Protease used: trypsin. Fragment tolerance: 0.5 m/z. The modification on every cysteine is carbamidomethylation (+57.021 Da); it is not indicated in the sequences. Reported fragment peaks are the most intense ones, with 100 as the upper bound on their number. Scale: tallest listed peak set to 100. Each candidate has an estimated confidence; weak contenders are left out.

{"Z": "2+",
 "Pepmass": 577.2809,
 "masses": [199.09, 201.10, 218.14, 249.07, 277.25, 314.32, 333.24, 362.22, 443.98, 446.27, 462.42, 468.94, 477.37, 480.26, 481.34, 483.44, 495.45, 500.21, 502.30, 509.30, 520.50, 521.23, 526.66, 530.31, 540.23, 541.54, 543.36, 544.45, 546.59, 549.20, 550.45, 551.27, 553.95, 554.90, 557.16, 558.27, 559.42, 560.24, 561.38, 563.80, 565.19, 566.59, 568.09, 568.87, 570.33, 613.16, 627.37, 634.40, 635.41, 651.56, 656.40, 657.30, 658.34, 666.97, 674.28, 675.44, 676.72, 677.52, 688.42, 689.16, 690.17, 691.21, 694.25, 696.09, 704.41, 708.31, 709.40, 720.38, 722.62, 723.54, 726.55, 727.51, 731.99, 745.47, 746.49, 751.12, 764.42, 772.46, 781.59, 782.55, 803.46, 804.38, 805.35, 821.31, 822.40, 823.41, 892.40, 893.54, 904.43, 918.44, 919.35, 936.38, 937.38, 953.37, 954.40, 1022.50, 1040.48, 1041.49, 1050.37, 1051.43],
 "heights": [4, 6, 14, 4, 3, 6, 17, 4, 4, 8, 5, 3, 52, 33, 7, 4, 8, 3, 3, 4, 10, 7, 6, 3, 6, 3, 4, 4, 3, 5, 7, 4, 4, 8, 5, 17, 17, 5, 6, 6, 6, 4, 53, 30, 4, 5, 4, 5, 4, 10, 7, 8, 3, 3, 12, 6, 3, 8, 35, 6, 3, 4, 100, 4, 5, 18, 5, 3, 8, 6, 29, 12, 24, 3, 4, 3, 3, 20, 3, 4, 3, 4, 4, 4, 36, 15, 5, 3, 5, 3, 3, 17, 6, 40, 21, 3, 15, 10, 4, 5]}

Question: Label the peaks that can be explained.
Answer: 218.14 -> y2 | 333.24 -> y3 | 480.26 -> y4 | 708.31 -> y6 | 822.40 -> y7 | 953.37 -> y8 | 477.37 -> y8^2 | 1040.48 -> y9 | 446.27 -> b4 | 674.28 -> b6 | 821.31 -> b7 | 936.38 -> b8 | 561.38 -> y5-18 | 1022.50 -> y9-18 | 557.16 -> b5-18 | 558.27 -> b5-17 | 657.30 -> b6-17 | 803.46 -> b7-18 | 918.44 -> b8-18 | 919.35 -> b8-17 | 568.09 -> precursor-18^2 | 481.34 -> y4 iso1 | 658.34 -> b6-17 iso1 | 675.44 -> b6 iso1 | 709.40 -> y6 iso1 | 823.41 -> y7 iso1 | 937.38 -> b8 iso1 | 954.40 -> y8 iso1 | 1041.49 -> y9 iso1

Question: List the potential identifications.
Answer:
* LSMNEVFDAK | near certain

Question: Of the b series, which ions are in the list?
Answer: b4, b6, b7 and b8.

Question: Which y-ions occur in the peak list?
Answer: y2, y3, y4, y6, y7, y8 and y9.